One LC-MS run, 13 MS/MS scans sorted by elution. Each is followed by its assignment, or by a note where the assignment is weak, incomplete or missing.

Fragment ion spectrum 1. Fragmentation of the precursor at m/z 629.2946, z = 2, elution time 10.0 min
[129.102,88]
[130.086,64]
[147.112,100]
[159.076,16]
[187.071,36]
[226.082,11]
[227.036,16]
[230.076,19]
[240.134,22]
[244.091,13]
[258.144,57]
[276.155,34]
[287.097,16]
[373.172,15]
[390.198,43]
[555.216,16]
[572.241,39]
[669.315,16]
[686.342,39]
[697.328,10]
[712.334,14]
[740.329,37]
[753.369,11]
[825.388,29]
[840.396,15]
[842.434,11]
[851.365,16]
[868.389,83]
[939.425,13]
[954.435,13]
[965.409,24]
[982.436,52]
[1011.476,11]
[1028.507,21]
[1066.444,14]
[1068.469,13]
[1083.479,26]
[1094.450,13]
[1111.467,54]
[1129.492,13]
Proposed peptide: [+43.0058]-GEGERPAQNEK, high
Peak assignments: y(1)+ = 147.112 | y(2)+ = 276.155 | y(3)+ = 390.198 | y(6)+ = 686.342 | y(7)+ = 842.434 | y(9)+ = 1028.507 | b(2)+ = 230.076 | b(3)+ = 287.097 | b(5)+ = 572.241 | b(7)+ = 740.329 | b(8)+ = 868.389 | b(9)+ = 982.436 | b(10)+ = 1111.467 | y(1)-H2O+ = 129.102 | y(1)-NH3+ = 130.086 | y(2)-H2O+ = 258.144 | y(3)-NH3+ = 373.172 | y(6)-NH3+ = 669.315 | y(9)-NH3+ = 1011.476 | b(5)-NH3+ = 555.216 | b(8)-NH3+ = 851.365 | b(9)-NH3+ = 965.409 | b(10)-NH3+ = 1094.450 | a(7)+ = 712.334 | a(8)+ = 840.396 | a(9)+ = 954.435 | a(10)+ = 1083.479 | int(EG-CO) = 159.076 | int(EG) = 187.071 | int(NE-H2O) = 226.082 | int(NE) = 244.091

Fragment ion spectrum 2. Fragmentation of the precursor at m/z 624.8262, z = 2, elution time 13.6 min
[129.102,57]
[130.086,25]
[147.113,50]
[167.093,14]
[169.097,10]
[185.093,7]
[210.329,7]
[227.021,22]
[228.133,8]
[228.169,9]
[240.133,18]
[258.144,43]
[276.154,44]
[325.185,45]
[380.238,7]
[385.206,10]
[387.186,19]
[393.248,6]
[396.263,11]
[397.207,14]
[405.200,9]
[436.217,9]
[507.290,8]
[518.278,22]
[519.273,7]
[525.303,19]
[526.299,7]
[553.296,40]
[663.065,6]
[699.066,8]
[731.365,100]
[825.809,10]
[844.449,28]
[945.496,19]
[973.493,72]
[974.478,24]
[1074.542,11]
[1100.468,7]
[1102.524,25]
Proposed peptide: RLASTSDIEEK, high
Peak assignments: y(1)+ = 147.113 | y(2)+ = 276.154 | y(3)+ = 405.200 | y(4)+ = 518.278 | b(7)+ = 731.365 | b(8)+ = 844.449 | b(9)+ = 973.493 | b(10)+ = 1102.524 | y(1)-H2O+ = 129.102 | y(1)-NH3+ = 130.086 | y(2)-H2O+ = 258.144 | y(3)-H2O+ = 387.186 | y(10)-H2O+ = 1074.542 | a(9)+ = 945.496

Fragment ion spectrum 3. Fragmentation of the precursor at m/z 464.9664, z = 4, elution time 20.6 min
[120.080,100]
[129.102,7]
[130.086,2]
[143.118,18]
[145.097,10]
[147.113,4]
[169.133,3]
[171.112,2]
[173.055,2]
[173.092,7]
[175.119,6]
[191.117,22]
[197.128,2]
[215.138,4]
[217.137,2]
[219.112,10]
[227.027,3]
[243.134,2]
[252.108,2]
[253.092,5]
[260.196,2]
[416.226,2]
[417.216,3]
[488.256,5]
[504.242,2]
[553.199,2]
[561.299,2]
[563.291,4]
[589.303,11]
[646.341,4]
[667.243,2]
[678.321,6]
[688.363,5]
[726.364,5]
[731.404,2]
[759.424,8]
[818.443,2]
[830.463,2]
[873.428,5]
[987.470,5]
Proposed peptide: FAVN[+0.9840]GENHNFHTANQR, moderate; else FAVNGEN[+0.9840]HNFHTANQR, very low
Peak assignments for the first candidate: y(1)+ = 175.119 | y(3)+ = 417.216 | y(4)+ = 488.256 | y(5)+ = 589.303 | y(6)+ = 726.364 | y(7)+ = 873.428 | y(8)+ = 987.470 | b(2)+ = 219.112 | a(2)+ = 191.117 | int(AV-CO) = 143.118 | int(TA-CO) = 145.097 | int(AV) = 171.112 | int(N[+0.9840]G) = 173.055 | int(TA) = 173.092 | int(NH) = 252.108 | imm. F = 120.080

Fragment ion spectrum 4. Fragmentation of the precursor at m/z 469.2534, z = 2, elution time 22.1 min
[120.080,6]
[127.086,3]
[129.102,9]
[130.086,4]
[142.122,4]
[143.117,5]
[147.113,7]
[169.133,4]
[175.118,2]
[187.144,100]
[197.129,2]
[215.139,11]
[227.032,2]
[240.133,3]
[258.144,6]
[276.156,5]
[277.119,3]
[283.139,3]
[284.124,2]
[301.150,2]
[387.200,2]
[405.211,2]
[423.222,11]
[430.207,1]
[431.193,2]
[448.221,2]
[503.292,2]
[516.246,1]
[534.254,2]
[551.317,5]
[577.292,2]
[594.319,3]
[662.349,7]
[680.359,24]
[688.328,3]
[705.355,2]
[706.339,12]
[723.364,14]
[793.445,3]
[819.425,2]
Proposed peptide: TIEK[+43.0058]FEK, low; else [+43.0058]-TIEKFEK, very low
Peak assignments for the first candidate: y(1)+ = 147.113 | y(2)+ = 276.156 | y(3)+ = 423.222 | y(4)+ = 594.319 | y(5)+ = 723.364 | b(2)+ = 215.139 | b(4)++ = 258.144 | b(5)+ = 662.349 | y(1)-H2O+ = 129.102 | y(1)-NH3+ = 130.086 | y(3)-H2O+ = 405.211 | y(4)-NH3+ = 577.292 | y(5)-H2O+ = 705.355 | y(5)-NH3+ = 706.339 | y(6)-NH3+ = 819.425 | b(2)-H2O+ = 197.129 | a(2)+ = 187.144 | int(FE) = 277.119 | int(EK[+43.0058]-H2O) = 283.139 | int(EK[+43.0058]) = 301.150 | int(EK[+43.0058]F-H2O) = 430.207 | int(EK[+43.0058]F) = 448.221 | imm. F = 120.080

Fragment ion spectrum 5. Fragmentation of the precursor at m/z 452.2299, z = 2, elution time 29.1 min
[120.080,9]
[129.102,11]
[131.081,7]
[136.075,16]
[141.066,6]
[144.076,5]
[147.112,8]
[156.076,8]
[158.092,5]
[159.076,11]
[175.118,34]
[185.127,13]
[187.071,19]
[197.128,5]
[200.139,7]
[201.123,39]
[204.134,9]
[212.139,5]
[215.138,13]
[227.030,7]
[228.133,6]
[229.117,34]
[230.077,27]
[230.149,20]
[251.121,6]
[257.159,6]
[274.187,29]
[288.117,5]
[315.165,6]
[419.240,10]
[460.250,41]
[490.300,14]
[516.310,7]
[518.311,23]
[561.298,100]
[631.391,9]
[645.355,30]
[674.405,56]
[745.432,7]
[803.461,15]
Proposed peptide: [+43.0058]-GEITGEVR, low; else [+43.0058]-GELTGEVR, low
Peak assignments for the first candidate: y(1)+ = 175.118 | y(2)+ = 274.187 | y(4)+ = 460.250 | y(5)+ = 561.298 | b(2)+ = 230.077 | y(1)-NH3+ = 158.092 | y(2)-NH3+ = 257.159 | a(3)+ = 315.165 | int(TGE) = 288.117

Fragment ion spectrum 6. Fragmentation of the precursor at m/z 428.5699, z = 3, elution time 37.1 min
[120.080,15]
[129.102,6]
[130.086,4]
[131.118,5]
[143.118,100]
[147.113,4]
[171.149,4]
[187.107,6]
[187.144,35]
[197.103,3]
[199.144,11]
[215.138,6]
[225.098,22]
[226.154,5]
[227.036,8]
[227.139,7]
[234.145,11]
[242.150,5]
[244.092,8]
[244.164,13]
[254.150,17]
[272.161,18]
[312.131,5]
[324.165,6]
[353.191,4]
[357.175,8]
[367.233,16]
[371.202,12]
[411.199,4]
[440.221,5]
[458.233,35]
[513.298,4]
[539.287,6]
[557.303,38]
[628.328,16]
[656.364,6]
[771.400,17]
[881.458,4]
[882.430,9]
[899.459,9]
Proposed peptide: [+57.0215]-ITLQDVVSHSK, moderate
Peak assignments: y(1)+ = 147.113 | y(2)+ = 234.145 | y(3)+ = 371.202 | y(4)+ = 458.233 | y(5)+ = 557.303 | y(6)+ = 656.364 | y(7)+ = 771.400 | y(8)+ = 899.459 | b(2)+ = 272.161 | b(4)+ = 513.298 | b(5)+ = 628.328 | y(1)-H2O+ = 129.102 | y(1)-NH3+ = 130.086 | y(3)-H2O+ = 353.191 | y(4)-H2O+ = 440.221 | y(5)-H2O+ = 539.287 | y(8)-H2O+ = 881.458 | y(8)-NH3+ = 882.430 | b(2)-H2O+ = 254.150 | b(3)-H2O+ = 367.233 | a(1)+ = 143.118 | a(2)+ = 244.164 | int(VV-CO) = 171.149 | int(VS) = 187.107 | int(TL-CO) = 187.144 | int(SH-CO) = 197.103 | int(VV) = 199.144 | int(TL) = 215.138 | int(SH) = 225.098 | int(LQ) = 242.150 | int(QD) = 244.092 | int(SHS) = 312.131 | int(VSH) = 324.165 | int(LQD) = 357.175 | int(VSHS) = 411.199

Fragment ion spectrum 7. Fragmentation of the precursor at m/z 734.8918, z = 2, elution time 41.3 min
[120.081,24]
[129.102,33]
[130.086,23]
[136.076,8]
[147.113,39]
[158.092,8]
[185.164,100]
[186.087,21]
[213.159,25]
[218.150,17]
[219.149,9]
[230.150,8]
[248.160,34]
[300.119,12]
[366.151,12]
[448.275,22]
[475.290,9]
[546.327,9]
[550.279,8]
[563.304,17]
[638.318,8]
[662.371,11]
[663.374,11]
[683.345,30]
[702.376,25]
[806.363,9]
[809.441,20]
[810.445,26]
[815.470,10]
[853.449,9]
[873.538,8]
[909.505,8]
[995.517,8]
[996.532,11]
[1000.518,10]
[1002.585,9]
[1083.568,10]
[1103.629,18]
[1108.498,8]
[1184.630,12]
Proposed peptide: [+43.0058]-GQHTETLLAGSLAK, moderate
Peak assignments: y(1)+ = 147.113 | y(2)+ = 218.150 | y(5)+ = 475.290 | y(6)+ = 546.327 | y(9)+ = 873.538 | y(10)+ = 1002.585 | y(11)+ = 1103.629 | b(3)+ = 366.151 | y(1)-H2O+ = 129.102 | y(1)-NH3+ = 130.086

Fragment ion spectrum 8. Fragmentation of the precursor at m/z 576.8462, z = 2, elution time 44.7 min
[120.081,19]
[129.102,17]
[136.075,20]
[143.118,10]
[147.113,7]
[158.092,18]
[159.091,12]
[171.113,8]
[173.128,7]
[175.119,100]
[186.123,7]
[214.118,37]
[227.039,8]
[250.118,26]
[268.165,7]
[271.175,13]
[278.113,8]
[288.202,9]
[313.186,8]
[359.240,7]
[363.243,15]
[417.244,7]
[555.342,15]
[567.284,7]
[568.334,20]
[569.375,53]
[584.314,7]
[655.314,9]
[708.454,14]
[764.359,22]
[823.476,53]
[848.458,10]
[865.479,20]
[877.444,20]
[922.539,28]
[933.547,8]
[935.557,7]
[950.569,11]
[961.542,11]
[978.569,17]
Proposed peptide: [+43.0058]-GLVDRPLALR, high
Peak assignments: y(1)+ = 175.119 | y(2)+ = 288.202 | y(3)+ = 359.240 | y(5)+ = 569.375 | y(6)++ = 363.243 | b(2)+ = 214.118 | b(3)+ = 313.186 | b(5)+ = 584.314 | b(8)+ = 865.479 | b(9)+ = 978.569 | y(1)-NH3+ = 158.092 | y(2)-NH3+ = 271.175 | y(6)-NH3+ = 708.454 | y(7)-NH3+ = 823.476 | y(8)-NH3+ = 922.539 | b(5)-NH3+ = 567.284 | b(8)-NH3+ = 848.458 | b(9)-NH3+ = 961.542 | a(2)+ = 186.123 | a(9)+ = 950.569 | precursor-NH3++ = 568.334

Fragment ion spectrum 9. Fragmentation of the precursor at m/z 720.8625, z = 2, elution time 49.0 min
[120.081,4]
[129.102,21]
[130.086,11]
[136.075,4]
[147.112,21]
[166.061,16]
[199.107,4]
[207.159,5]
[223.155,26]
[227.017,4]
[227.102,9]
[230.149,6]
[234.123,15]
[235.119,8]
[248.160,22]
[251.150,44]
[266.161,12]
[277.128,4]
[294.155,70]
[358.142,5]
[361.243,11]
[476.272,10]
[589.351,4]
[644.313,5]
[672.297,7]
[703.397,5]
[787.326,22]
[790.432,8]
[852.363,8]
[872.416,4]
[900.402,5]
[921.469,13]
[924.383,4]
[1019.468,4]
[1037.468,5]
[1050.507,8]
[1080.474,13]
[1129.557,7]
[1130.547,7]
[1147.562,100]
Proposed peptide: [+43.0058]-LHPEMSNLDLTK, high
Peak assignments: y(1)+ = 147.112 | y(2)+ = 248.160 | y(3)+ = 361.243 | y(4)+ = 476.272 | y(5)+ = 589.351 | y(6)+ = 703.397 | y(7)+ = 790.432 | y(8)+ = 921.469 | y(9)+ = 1050.507 | y(10)+ = 1147.562 | b(2)+ = 294.155 | b(7)+ = 852.363 | b(9)+ = 1080.474 | y(1)-NH3+ = 130.086 | y(2)-H2O+ = 230.149 | y(10)-H2O+ = 1129.557 | a(1)+ = 129.102 | a(2)+ = 266.161 | int(PE-CO) = 199.107 | int(PE) = 227.102 | int(HP) = 235.119 | int(PEM) = 358.142 | int(PEMSNL) = 672.297

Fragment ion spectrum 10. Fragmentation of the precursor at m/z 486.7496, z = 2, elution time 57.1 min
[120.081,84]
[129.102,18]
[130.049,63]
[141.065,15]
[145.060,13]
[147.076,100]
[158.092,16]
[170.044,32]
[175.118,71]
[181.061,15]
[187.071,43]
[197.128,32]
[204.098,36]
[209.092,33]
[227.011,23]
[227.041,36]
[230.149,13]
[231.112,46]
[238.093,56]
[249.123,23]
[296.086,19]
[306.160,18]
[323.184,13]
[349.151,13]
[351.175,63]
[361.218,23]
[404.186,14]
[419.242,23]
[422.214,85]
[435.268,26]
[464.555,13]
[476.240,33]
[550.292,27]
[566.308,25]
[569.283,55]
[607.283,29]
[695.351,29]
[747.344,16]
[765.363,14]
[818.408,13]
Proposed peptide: [+43.0058]-GHLAFLSGQ, high
Peak assignments: y(1)+ = 147.076 | y(2)+ = 204.098 | b(2)+ = 238.093 | b(3)+ = 351.175 | b(4)+ = 422.214 | b(5)+ = 569.283 | y(1)-NH3+ = 130.049 | y(2)-NH3+ = 187.071 | a(3)+ = 323.184 | int(SG) = 145.060 | imm. F = 120.081

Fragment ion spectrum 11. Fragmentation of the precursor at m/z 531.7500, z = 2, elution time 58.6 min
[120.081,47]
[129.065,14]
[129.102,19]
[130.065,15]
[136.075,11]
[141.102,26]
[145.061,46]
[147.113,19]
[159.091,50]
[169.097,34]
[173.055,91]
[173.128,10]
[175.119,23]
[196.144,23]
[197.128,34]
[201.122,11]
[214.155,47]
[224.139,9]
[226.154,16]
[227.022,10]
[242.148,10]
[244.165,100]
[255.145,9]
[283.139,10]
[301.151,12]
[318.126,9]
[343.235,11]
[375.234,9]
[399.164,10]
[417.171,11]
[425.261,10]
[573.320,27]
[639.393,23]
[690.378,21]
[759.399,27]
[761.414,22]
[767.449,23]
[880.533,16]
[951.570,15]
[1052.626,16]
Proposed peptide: [+43.0058]-EMWTEVPK, high
Peak assignments: y(1)+ = 147.113 | y(2)+ = 244.165 | y(3)+ = 343.235 | y(5)+ = 573.320 | y(6)+ = 759.399 | b(1)+ = 173.055 | y(1)-H2O+ = 129.102 | y(2)-H2O+ = 226.154 | a(1)+ = 145.061 | imm. W = 159.091

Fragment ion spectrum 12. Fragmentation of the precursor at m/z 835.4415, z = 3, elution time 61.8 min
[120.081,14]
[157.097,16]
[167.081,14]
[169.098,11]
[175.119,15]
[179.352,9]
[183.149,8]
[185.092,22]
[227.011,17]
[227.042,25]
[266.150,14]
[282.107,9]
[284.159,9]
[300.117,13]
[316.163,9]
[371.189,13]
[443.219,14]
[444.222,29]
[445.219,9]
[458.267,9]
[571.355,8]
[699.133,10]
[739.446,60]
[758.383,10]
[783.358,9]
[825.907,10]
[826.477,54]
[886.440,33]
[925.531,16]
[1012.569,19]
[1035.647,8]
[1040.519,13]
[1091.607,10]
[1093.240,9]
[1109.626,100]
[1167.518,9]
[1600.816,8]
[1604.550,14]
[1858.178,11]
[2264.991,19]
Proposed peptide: SGIGQPAFQPDSPLPSVSPALSPVR, high
Peak assignments: y(1)+ = 175.119 | y(4)+ = 458.267 | y(5)+ = 571.355 | y(7)+ = 739.446 | y(8)+ = 826.477 | y(10)+ = 1012.569 | y(11)+ = 1109.626 | b(5)+ = 443.219 | b(8)+ = 758.383 | b(9)+ = 886.440 | y(11)-H2O+ = 1091.607 | int(SP-CO) = 157.097 | int(SP-H2O) = 167.081 | int(PA) = 169.098 | int(SP) = 185.092 | int(PSV-H2O) = 266.150 | int(PDS-H2O) = 282.107 | int(PSV) = 284.159 | int(PDS) = 300.117 | int(PAF) = 316.163 | int(PSVS) = 371.189 | int(QPAF) = 444.222 | imm. F = 120.081

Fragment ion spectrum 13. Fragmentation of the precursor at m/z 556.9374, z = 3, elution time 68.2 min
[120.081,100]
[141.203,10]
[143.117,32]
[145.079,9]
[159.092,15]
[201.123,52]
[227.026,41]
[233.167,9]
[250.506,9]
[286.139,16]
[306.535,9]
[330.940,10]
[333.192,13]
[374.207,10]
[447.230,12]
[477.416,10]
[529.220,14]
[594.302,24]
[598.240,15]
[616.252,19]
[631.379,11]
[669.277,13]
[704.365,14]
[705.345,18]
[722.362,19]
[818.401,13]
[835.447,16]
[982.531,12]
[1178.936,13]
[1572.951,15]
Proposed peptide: [+57.0215]-LDENSAFLQFNWK, moderate
Peak assignments: y(2)+ = 333.192 | y(3)+ = 447.230 | y(4)+ = 594.302 | y(5)+ = 722.362 | y(6)+ = 835.447 | y(7)+ = 982.531 | b(2)+ = 286.139 | b(4)+ = 529.220 | b(5)+ = 616.252 | y(5)-NH3+ = 705.345 | b(5)-H2O+ = 598.240 | b(6)-H2O+ = 669.277 | a(1)+ = 143.117 | imm. F = 120.081 | imm. W = 159.092

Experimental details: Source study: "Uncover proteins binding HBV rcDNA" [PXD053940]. The biological source of the sample is Homo sapiens. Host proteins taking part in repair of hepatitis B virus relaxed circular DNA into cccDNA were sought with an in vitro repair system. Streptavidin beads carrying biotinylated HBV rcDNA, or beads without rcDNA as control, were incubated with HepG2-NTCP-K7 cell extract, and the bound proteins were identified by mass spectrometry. Sample details: strain: HepG2-NTCP-K7; material: cell extract; time: 5 min; extract: streptavidin bead pull-down, urea elution. Protein cleavage by trypsin. Data were collected with HCD fragmentation on Orbitrap Exploris 480.